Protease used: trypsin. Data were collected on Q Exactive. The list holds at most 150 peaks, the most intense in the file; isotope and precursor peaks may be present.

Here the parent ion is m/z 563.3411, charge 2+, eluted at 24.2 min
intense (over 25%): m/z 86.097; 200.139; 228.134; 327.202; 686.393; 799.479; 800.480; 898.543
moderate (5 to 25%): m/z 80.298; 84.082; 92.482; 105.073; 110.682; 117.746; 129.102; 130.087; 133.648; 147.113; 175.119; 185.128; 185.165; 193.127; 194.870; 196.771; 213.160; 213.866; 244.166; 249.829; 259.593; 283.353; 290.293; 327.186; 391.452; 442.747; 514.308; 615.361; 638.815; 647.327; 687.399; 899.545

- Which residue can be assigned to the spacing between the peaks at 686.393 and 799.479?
  The two peaks differ by 113.086; this matches leucine or isoleucine (L/I), residue mass 113.084.

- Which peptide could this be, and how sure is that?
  {"NIVIATGGRPK": "almost certain"}

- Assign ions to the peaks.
  147.113 = y1, 244.166 = y2, 514.308 = y5, 615.361 = y6, 686.393 = y7, 799.479 = y8, 898.543 = y9, 228.134 = b2, 327.202 = b3, 129.102 = y1-18, 130.087 = y1-17, 200.139 = a2, 185.128 = IA internal, 185.165 = IV-28 internal, 213.160 = IV internal, 84.082 = imm. K-17, 86.097 = imm. L/I, 687.399 = y7 M+1, 800.480 = y8 M+1, 899.545 = y9 M+1

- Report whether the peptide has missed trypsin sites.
  None were missed.